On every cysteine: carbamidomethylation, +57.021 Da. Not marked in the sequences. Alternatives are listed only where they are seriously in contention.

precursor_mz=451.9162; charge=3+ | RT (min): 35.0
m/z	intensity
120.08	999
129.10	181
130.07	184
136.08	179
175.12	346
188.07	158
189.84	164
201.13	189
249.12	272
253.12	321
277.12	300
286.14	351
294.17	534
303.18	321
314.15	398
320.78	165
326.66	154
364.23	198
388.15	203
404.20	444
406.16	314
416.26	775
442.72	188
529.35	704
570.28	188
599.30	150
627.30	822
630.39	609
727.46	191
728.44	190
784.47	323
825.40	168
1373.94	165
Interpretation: RHFEGPTLLQR
Estimated probability: 99%
Other possibilities: none close
Mods: none
Elemental formula: C60H96N20O16
Calculated monoisotopic mass: 1352.7313 Da
Mass error: -3.4 ppm
Intensity explained: 70%
Bond coverage: 8 of 10
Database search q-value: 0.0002
Protein: DNA, SC020 (AO090020000042, Q2U576)
Protein's organism: Aspergillus oryzae
Neutral mass: 1352.727 Da
Peaks accounted for:
  175.12 y1
  303.18 y2
  416.26 y3
  529.35 y4
  630.39 y5
  727.46 y6
  364.23 y6++
  784.47 y7
  294.17 b2
  570.28 b4
  627.30 b5
  314.15 b5++
  825.40 b7
  404.20 b7-H2O++
  249.12 FE-CO internal
  277.12 FE internal
  120.08 F immonium

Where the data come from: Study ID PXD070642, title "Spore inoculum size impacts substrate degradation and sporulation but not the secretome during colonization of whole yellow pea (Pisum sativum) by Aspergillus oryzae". Species listed for the study: Lathyrus oleraceus and Aspergillus oryzae RIB40. Recorded for this sample: material: aqueous extract of colonized pea; time: 7 days; medium: whole yellow pea (solid-state fermentation). The peptides come from proteins digested with trypsin. Data were collected on Orbitrap Exploris 480.